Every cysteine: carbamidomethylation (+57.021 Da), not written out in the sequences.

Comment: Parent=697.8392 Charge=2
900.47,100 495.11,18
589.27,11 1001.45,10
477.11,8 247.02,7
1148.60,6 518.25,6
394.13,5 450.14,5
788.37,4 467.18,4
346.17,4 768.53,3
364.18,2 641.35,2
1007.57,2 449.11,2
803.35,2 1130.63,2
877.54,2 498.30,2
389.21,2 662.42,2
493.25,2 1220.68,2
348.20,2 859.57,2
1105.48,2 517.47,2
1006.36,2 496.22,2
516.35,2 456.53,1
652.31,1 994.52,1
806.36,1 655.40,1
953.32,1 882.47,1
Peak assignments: 389.21 -> y(3)+ +VDR, 518.25 -> y(4)+ +E, 589.27 -> y(5)+ +A, 346.17 -> y(6)++ +T, 803.35 -> y(7)+ +L, 900.47 -> y(8)+ +P, 1001.45 -> y(9)+ +T, 1148.60 -> y(10)+ +F, 247.02 -> b(2)+ +MD, 394.13 -> b(3)+ +F, 495.11 -> b(4)+ +T, 806.36 -> b(7)+ +PLT, 1105.48 -> b(10)+ +AEV, 477.11 -> b(4)-H2O+, 788.37 -> b(7)-H2O+, 467.18 -> a(4)+, 496.22 -> b(4)+ isotope
Peptide call: MDFTPLTAEVDR (very strong, 99%)
Calculated mass: 1393.6548 Da | Mass error: +6.5 ppm | Share of listed intensity explained: 81% | Bond coverage: 9 of 11 | Observed mass: 1393.664 Da

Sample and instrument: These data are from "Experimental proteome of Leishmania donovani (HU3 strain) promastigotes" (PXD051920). Organism(s): Leishmania donovani. Peptides were produced with trypsin as the protease. Acquisition instrument: LTQ Orbitrap Velos. Fragment m/z values are accurate only to about 0.5.